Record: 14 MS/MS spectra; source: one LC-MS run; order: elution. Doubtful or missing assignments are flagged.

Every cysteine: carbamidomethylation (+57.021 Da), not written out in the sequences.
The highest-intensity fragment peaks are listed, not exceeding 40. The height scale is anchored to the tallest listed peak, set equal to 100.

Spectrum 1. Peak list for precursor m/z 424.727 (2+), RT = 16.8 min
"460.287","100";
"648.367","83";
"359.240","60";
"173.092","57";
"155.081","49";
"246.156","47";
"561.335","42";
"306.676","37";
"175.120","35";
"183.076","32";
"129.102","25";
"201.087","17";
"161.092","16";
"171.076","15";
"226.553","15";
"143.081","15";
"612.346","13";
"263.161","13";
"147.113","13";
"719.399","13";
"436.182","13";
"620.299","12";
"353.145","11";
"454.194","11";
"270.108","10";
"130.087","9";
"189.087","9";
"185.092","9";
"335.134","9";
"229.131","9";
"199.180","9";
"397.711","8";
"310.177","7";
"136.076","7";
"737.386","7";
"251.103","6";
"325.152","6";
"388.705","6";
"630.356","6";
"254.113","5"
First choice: EASTTLAR
Chance of being right: 99%
Other contenders: none in contention
Organism: Fervidobacterium pennivorans
Residues the ladder does not order: none
Ions assigned: 161.092 -> internal-ST-CO, 171.076 -> internal-ST-H2O, 173.092 -> a2, 175.120 -> y1, 183.076 -> b2-H2O, 189.087 -> internal-ST, 201.087 -> b2, 229.131 -> y2-NH3, 246.156 -> y2, 270.108 -> b3-H2O, 359.240 -> y3, 460.287 -> y4, 561.335 -> y5, 630.356 -> y6-H2O, 648.367 -> y6, 719.399 -> y7

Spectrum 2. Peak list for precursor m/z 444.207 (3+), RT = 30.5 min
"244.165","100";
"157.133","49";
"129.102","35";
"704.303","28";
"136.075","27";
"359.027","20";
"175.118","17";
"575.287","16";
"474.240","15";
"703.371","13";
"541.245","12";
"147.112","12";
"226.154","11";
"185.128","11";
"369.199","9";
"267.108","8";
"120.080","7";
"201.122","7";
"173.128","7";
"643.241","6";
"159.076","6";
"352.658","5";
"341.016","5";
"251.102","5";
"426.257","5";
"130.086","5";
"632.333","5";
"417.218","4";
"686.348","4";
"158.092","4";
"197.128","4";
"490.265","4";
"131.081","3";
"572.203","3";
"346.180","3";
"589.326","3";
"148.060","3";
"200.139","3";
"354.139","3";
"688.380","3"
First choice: HESW(+31.99)ALTGANGR
Chance of being right: 90%
Other contenders: none in contention
Organism: Fervidobacterium pennivorans
Residues the ladder does not order: H1-E2, N10-G11
Ions assigned: 158.092 -> y1-NH3, 175.118 -> y1, 267.108 -> b2, 346.180 -> y3, 354.139 -> b3, 417.218 -> y4, 474.240 -> y5, 572.203 -> b4, 575.287 -> y6, 643.241 -> b5, 688.380 -> y7

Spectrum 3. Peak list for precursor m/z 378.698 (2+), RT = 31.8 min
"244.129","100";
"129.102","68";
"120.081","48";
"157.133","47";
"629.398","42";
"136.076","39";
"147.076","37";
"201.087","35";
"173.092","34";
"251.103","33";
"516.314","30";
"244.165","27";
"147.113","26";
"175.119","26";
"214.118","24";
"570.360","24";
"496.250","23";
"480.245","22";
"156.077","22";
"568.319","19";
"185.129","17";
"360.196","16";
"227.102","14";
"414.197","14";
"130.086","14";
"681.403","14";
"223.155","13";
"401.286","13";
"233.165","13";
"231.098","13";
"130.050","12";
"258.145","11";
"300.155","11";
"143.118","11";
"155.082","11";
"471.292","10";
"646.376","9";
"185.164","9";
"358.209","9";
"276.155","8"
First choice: AEVNVPQ
Chance of being right: 98%
Other contenders: none in contention
Organism: Fervidobacterium pennivorans
Residues the ladder does not order: A1-E2
Ions assigned: 130.050 -> y1-NH3, 147.076 -> y1, 173.092 -> a2, 201.087 -> b2, 227.102 -> y2-NH3, 244.129 -> y2, 300.155 -> b3, 414.197 -> b4

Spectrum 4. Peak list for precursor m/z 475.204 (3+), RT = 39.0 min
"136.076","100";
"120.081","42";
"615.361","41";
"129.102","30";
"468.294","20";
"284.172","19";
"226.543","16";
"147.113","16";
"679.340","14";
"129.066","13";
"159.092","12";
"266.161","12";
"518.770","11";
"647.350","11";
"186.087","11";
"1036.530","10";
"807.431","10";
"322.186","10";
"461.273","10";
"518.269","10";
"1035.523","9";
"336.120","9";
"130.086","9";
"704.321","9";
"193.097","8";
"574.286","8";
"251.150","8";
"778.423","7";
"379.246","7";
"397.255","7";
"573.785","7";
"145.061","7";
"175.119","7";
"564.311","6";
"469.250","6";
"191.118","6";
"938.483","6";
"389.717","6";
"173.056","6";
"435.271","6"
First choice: EDAFAGESMAHMK
Chance of being right: 55%
Other contenders: none in contention
Ions assigned: 120.081 -> F immonium, 129.102 -> y1-H2O, 130.086 -> y1-NH3, 147.113 -> y1, 704.321 -> y6

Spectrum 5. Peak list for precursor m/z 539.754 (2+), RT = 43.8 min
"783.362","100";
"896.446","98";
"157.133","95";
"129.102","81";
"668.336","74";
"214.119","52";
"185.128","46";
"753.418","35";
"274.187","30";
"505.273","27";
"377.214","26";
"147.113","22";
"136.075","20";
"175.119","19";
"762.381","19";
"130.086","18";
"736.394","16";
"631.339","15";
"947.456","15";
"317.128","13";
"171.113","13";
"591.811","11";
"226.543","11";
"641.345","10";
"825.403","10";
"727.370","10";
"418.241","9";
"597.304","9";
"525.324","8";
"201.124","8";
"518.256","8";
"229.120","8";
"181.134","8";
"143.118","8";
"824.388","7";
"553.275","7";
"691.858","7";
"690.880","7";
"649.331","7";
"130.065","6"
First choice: MGQMLEDVR
Chance of being right: 90%
Other contenders: none in contention
Organism: Fervidobacterium pennivorans
Residues the ladder does not order: G2-Q3, E6-D7
Ions assigned: 175.119 -> y1, 274.187 -> y2, 317.128 -> b3, 518.256 -> y4, 631.339 -> y5, 762.381 -> y6, 947.456 -> y8

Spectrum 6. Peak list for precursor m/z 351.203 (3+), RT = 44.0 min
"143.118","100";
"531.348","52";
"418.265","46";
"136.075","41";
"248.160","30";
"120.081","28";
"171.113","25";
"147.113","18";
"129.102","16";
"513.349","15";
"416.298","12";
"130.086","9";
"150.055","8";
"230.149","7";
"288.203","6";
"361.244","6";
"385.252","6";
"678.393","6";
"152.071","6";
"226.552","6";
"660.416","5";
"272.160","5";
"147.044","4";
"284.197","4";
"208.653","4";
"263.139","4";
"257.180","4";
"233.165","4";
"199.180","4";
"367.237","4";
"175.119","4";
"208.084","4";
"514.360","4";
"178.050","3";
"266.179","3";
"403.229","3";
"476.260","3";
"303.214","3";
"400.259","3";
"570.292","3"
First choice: YIFDPKIR
Chance of being right: 55%
Other contenders: none in contention
Ions assigned: 120.081 -> F immonium, 136.075 -> Y immonium, 175.119 -> y1, 208.653 -> y3^2, 257.180 -> y4^2, 288.203 -> y2, 416.298 -> y3, 513.349 -> y4

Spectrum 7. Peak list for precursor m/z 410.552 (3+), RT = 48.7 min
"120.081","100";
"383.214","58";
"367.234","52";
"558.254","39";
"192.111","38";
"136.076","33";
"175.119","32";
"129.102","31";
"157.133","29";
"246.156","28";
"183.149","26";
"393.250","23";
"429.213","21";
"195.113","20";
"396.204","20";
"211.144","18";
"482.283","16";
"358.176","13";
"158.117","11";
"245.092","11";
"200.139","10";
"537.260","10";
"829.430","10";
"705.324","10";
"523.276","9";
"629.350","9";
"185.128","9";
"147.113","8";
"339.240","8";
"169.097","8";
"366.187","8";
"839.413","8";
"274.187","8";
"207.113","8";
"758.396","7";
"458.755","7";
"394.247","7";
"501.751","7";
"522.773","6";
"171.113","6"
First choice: unidentified

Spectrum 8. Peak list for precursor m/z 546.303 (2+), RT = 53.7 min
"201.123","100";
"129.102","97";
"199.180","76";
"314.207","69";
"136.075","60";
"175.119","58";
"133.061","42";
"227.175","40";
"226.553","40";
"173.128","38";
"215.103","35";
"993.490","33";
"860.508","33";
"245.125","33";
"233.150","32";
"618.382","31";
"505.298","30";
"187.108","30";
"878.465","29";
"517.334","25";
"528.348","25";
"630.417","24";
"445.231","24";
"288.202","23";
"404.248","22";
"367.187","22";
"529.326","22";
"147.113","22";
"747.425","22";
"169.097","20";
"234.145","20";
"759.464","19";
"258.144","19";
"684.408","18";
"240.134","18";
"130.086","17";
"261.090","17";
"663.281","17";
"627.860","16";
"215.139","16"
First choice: ILEKYPDTL
Chance of being right: 45%
Other contenders: none in contention
Ions assigned: 136.075 -> Y immonium, 199.180 -> a2, 215.139 -> y2-H2O, 227.175 -> b2, 233.150 -> y2, 234.145 -> b4-NH3^2, 445.231 -> y4

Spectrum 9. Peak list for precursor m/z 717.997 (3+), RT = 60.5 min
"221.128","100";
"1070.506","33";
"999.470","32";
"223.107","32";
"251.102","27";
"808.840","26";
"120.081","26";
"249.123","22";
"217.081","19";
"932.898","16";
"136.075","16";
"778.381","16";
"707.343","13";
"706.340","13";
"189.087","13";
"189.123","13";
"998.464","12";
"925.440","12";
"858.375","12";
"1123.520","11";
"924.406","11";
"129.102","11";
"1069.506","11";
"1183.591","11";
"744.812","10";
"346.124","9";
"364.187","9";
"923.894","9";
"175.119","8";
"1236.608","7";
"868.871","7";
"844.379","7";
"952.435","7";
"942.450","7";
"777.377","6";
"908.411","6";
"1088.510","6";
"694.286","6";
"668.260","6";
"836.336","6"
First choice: TFTQDDAHIFCREDQVVA
Chance of being right: 90%
Other contenders: none in contention
Organism: Fervidobacterium pennivorans
Residues the ladder does not order: T1-F2, T3-H8, F10-D14, V17-A18
Ions assigned: 120.081 -> F immonium, 189.123 -> y2, 221.128 -> a2, 249.123 -> b2, 868.871 -> b14^2, 923.894 -> b15-H2O^2, 932.898 -> b15^2, 952.435 -> y16^2, 1123.520 -> y9, 1236.608 -> y10

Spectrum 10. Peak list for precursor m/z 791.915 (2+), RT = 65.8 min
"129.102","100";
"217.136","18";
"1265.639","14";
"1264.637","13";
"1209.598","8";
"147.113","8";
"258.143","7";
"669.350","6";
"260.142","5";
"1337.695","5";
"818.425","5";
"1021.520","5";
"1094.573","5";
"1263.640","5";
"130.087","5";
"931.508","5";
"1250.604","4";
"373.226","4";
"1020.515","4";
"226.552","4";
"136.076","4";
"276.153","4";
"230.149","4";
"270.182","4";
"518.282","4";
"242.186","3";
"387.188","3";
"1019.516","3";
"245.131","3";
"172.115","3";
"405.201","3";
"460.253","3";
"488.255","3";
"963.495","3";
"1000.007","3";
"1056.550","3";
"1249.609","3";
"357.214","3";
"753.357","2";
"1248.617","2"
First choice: MIKDYLNSVIEEK picked at isotope +1
Chance of being right: 99%
Other contenders: none in contention
Organism: Fervidobacterium pennivorans
Residues the ladder does not order: M1-I2, N7-V9
Ions assigned: 129.102 -> y1-H2O, 130.087 -> y1-NH3, 136.076 -> Y immonium, 147.113 -> y1, 217.136 -> a2, 245.131 -> b2, 258.143 -> y2-H2O, 276.153 -> y2, 357.214 -> internal-IKD, 373.226 -> b3, 387.188 -> y3-H2O, 405.201 -> y3, 488.255 -> b4, 518.282 -> y4, 669.350 -> y11^2, 818.425 -> y7, 931.508 -> y8, 1094.573 -> y9, 1209.598 -> y10, 1337.695 -> y11

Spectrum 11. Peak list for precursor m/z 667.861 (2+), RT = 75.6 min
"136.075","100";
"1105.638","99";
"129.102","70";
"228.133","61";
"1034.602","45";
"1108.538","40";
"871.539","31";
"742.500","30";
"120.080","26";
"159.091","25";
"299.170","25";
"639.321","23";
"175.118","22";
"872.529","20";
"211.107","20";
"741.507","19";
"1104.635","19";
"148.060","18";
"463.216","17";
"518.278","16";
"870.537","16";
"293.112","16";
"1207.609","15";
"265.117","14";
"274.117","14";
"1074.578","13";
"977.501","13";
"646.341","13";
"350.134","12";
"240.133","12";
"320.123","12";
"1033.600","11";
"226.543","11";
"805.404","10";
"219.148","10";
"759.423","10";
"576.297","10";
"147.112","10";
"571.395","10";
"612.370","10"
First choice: LGYELIQKELE
Chance of being right: 85%
Other contenders: none in contention
Organism: Fervidobacterium pennivorans
Residues the ladder does not order: L1-E4, K8-E9
Ions assigned: 136.075 -> Y immonium, 148.060 -> y1, 350.134 -> internal-GYE, 463.216 -> b4, 518.278 -> y4, 576.297 -> b5, 646.341 -> y5, 759.423 -> y6, 1074.578 -> b9

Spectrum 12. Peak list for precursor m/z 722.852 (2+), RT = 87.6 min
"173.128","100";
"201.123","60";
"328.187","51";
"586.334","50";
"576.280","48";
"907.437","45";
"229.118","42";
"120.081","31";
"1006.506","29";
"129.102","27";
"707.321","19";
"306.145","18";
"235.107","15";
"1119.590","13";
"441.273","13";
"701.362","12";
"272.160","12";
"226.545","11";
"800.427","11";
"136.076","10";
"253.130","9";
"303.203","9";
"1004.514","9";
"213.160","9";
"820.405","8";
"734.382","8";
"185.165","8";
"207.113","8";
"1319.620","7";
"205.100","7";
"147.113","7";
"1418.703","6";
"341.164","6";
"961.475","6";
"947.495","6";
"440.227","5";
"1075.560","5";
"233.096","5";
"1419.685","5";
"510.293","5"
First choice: TMFSLMPSSPIPH
Chance of being right: 25%
Other contenders: none in contention
Ions assigned: 120.081 -> F immonium, 205.100 -> a2, 233.096 -> b2, 253.130 -> y2, 734.382 -> y7

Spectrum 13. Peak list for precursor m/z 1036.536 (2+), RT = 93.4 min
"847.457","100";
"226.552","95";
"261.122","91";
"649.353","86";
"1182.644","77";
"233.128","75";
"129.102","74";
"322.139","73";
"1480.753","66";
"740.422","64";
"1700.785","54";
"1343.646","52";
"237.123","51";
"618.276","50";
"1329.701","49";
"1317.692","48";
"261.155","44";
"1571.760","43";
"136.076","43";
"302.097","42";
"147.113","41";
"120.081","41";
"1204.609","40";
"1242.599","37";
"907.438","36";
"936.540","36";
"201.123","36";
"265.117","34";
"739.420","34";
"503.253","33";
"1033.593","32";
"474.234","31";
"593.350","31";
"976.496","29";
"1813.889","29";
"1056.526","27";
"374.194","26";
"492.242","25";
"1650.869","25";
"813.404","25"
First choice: TYGVAVYLDIEPTPIEYK picked at isotope +1
Chance of being right: 99%
Other contenders: none in contention
Organism: Fervidobacterium pennivorans
Residues the ladder does not order: T1-Y2, D9-I10, P12-T13, P14-Y17
Ions assigned: 129.102 -> y1-H2O, 136.076 -> Y immonium, 147.113 -> y1, 237.123 -> a2, 265.117 -> b2, 322.139 -> b3, 474.234 -> b5-H2O, 492.242 -> b5, 503.253 -> internal-PIEY, 649.353 -> y5, 847.457 -> y7, 976.496 -> y8, 1204.609 -> y10, 1317.692 -> y11, 1480.753 -> y12, 1650.869 -> y14

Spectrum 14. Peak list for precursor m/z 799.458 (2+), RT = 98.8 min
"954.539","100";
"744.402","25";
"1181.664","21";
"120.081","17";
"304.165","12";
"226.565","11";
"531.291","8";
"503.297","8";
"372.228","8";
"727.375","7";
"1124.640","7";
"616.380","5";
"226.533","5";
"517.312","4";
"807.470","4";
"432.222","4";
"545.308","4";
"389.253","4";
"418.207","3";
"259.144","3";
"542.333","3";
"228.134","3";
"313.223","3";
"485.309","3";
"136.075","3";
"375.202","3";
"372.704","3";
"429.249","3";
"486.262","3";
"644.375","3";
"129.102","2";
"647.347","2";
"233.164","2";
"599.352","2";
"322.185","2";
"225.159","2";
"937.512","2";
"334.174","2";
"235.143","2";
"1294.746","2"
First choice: VGFIGGIPIPPVERF
Chance of being right: 99%
Other contenders: none in contention
Organism: Fervidobacterium pennivorans
Residues the ladder does not order: V1-F3, P11-E13, R14-F15
Ions assigned: 120.081 -> F immonium, 129.102 -> a2, 228.134 -> internal-IGG, 304.165 -> b3, 322.185 -> y2, 375.202 -> internal-GFIG, 429.249 -> y7^2, 503.297 -> a6, 531.291 -> b6, 616.380 -> a7, 644.375 -> b7, 647.347 -> y5, 727.375 -> y6-NH3, 744.402 -> y6, 937.512 -> y8-NH3, 954.539 -> y8, 1124.640 -> y10, 1181.664 -> y11, 1294.746 -> y12

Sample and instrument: The sample originates from Fervidobacterium pennivorans DSM 9078. Protease used: trypsin. Instrument used: Orbitrap Exploris 480.